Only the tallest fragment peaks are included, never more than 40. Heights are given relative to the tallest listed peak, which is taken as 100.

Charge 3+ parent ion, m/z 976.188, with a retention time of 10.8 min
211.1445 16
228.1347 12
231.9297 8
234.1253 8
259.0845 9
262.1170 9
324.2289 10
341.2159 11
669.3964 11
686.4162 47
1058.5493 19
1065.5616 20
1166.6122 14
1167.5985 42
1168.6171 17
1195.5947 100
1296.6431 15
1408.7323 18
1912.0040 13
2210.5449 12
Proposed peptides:
1. LLWDRYPNHPLLLETSYEPLSNKK (confidence 90%)
Mods: none
Calculated mass: 2925.5389 Da
Intensity explained: 76%
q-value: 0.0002
Precursor neutral mass: 2925.542 Da
Assignments: 1195.5947 is b9 | 686.4162 is y6 | 1167.5985 is a9 | 1065.5616 is y9 | 1058.5493 is b8 | 1408.7323 is y12 | 1168.6171 is a9 M+1 | 211.1445 is PL internal | 1166.6122 is y10 | 669.3964 is y6-NH3 | 324.2289 is PLL internal

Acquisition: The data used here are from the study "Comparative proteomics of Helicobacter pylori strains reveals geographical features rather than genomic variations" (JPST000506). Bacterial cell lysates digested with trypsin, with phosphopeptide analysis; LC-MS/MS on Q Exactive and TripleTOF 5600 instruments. Recorded for this sample: organism: Helicobacter pylori. The digestion used trypsin.